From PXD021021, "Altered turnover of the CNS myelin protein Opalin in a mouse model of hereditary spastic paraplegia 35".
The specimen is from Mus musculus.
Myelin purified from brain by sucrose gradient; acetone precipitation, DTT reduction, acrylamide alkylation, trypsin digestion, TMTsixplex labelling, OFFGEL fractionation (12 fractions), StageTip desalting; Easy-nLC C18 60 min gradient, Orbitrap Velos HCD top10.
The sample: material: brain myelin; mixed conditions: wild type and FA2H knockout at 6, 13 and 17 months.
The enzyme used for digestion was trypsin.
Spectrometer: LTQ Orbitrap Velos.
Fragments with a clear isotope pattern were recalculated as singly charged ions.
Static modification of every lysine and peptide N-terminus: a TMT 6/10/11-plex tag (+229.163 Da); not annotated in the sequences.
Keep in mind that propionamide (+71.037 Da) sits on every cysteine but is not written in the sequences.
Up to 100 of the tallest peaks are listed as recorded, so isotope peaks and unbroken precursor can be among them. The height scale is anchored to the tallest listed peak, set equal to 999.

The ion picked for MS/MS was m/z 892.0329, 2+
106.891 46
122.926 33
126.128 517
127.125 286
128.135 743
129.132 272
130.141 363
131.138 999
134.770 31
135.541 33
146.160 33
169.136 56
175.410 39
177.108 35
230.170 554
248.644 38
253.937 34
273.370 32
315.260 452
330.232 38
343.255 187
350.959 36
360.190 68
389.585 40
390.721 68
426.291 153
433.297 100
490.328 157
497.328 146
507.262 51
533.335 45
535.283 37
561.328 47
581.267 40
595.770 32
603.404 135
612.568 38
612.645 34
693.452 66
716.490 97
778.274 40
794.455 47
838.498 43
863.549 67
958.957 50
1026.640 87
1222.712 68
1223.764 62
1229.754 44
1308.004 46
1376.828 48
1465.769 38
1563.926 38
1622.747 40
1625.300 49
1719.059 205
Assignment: IM[Oxidation]APVYFILGGK
Conf.: 99%
Chemical formula: C80[13C]8H141N15[15N]2O19S
Share of listed intensity explained: 77%
From protein: Acid ceramidase (Asah1, Q9WV54)
Protein positions: 274-285
Protein's organism: Mus musculus
Residues the ladder does not order: M2-A3, P4-Y6, G11-K12
Labelled peaks: 126.128 tag reporter, 127.125 tag reporter, 128.135 tag reporter, 129.132 tag reporter, 130.141 tag reporter, 131.138 tag reporter, 230.170 whole tag, 315.260 a1, 343.255 b1, 360.190 internal PVY, 426.291 b2-CH4SO, 433.297 y2, 490.328 y3, 497.328 b3-CH4SO, 507.262 internal PVYF, 533.335 a3, 561.328 b3, 603.404 y4, 693.452 b5-CH4SO, 716.490 y5, 863.549 y6, 1229.754 b9-CH4SO